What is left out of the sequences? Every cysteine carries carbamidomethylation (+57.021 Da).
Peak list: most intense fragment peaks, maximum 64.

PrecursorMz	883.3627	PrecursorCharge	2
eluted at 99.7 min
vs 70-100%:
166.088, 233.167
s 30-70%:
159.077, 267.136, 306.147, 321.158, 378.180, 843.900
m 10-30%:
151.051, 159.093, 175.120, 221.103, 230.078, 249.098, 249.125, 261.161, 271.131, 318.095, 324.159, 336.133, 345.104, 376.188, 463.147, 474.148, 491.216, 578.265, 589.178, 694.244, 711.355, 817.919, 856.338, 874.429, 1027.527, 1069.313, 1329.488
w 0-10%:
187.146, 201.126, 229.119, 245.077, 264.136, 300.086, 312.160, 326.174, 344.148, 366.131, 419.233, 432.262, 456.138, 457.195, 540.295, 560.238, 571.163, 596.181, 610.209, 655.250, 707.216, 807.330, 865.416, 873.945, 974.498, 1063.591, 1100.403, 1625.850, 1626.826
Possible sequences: {"FIDDSYDEDNDIGTF": "confident, 99%"}
Elemental formula: C77H104N16O32
Mass error: +6.0 ppm
Matched intensity: 44%
Observed mass: 1764.711 Da
Peak labels: 166.088 y1 | 233.167 a2 | 306.147 y3-H2O | 267.136 y2 | 261.161 b2 | 345.104 int DND | 1329.488 b11 | 376.188 b3 | 318.095 int DDS | 856.338 b7 | 491.216 b4 | 249.125 y2-H2O | 324.159 y3 | 474.148 int DEDN | 419.233 y4-H2O | 300.086 int DDS-H2O | 344.148 int IDD | 1100.403 b9 | 366.131 int DSY | 560.238 b5-H2O

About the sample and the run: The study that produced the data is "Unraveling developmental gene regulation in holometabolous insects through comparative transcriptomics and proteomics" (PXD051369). In terms of species, the sample is from Bombyx mori. Sample details: material: whole animal; time: egg, freshly laid (white); stage: egg. Proteins were proteolysed with trypsin. Recorded with HCD fragmentation (instrument: Orbitrap Exploris 480).